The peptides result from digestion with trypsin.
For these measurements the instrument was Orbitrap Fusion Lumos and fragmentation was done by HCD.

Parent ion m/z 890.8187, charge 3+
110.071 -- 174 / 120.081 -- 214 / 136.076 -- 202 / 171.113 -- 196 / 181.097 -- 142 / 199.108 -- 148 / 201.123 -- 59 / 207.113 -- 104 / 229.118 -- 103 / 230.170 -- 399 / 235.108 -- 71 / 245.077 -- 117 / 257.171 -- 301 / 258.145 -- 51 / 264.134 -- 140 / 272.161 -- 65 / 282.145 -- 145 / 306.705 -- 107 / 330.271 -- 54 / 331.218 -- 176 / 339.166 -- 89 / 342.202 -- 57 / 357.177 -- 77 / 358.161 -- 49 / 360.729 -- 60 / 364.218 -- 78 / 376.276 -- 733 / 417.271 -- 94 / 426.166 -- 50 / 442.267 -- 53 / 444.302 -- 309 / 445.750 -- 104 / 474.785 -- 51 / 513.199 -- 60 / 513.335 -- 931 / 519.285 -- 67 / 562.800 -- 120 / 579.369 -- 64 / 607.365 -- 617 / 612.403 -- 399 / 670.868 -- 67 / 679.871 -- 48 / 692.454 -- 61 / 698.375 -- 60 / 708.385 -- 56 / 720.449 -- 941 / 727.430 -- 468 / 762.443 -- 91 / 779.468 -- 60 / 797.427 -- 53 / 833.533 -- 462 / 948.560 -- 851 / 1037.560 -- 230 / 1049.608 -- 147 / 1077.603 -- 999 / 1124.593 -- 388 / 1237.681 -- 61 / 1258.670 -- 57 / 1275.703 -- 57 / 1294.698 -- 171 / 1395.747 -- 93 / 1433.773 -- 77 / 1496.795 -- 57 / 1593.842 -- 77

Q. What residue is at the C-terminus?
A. Lysine, i.e. K.

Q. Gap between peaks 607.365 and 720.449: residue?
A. The match is leucine or isoleucine (L/I): gap 113.084, residue mass 113.084.

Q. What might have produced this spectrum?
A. [TMT6plex]-TLYLIDEPTTGLSFYDVHK[TMT6plex] (0.99)

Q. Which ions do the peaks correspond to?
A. imm H (110.071); imm F (120.081); imm Y (136.076); GL internal (171.113); PT-H2O internal (181.097); PT internal (199.108); LS internal (201.123); SF-CO internal (207.113); ID internal (229.118); whole tag (230.170); SF internal (235.108); DE internal (245.077); y2++ (257.171); GLS internal (258.145); TGL internal (272.161); y3++ (306.705); b1 (331.218); LID internal (342.202); PTTG internal (357.177); IDE internal (358.161); y4++ (364.218); y1 (376.276); FYD internal (426.166); b2 (444.302); y5++ (445.750); SFYD internal (513.199); y2 (513.335); y6++ (519.285); y7++ (562.800); a3 (579.369); b3 (607.365); y3 (612.403); a4 (692.454); y10++ (698.375); b4 (720.449); y4 (727.430); y12++ (797.427); b5 (833.533); b6 (948.560); y6 (1037.560); a7 (1049.608); b7 (1077.603); y7 (1124.593); y8 (1237.681); b9 (1275.703); y9 (1294.698); y10 (1395.747); b11 (1433.773); y11 (1496.795); y12 (1593.842)